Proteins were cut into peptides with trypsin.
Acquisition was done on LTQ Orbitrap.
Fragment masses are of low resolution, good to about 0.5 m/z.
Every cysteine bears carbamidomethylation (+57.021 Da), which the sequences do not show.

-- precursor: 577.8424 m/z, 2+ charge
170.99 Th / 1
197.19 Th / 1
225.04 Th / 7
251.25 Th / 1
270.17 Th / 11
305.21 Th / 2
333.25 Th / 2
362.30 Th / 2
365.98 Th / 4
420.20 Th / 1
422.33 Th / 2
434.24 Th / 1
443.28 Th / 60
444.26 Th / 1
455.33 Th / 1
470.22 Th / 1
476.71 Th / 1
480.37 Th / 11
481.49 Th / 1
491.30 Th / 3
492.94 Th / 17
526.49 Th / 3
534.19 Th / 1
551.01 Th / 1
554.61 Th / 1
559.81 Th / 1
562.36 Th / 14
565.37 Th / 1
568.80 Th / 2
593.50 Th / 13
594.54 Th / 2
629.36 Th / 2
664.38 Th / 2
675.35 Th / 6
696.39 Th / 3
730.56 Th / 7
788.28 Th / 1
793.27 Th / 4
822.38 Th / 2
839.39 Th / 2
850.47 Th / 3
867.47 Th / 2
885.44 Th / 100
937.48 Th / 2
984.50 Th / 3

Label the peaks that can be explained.
y9 (885.44); y9^2 (443.28); y10^2 (492.94); y6 (562.36); b6 (593.50); b5 (480.37); b3 (270.17); y7 (675.35); b8 (793.27); b9 (850.47); y5 (491.30); y10 (984.50); y4 (362.30); b7 (664.38); b6 M+1 (594.54); b10 (937.48); p-H2O^2 (568.80); b5 M+1 (481.49)

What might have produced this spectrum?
{"GLVPLLAEGSAK": 0.99}

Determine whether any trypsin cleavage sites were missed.
No missed cleavages.

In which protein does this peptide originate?
Pyruvate kinase (Os04g0677500, Q0J908), residues 452 to 463.

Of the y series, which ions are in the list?
y4, y5, y6, y7, y9 and y10.

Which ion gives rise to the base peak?
mz=885.44; ion=y9; description=the last 9 residues (PLLAEGSAK), charge 1+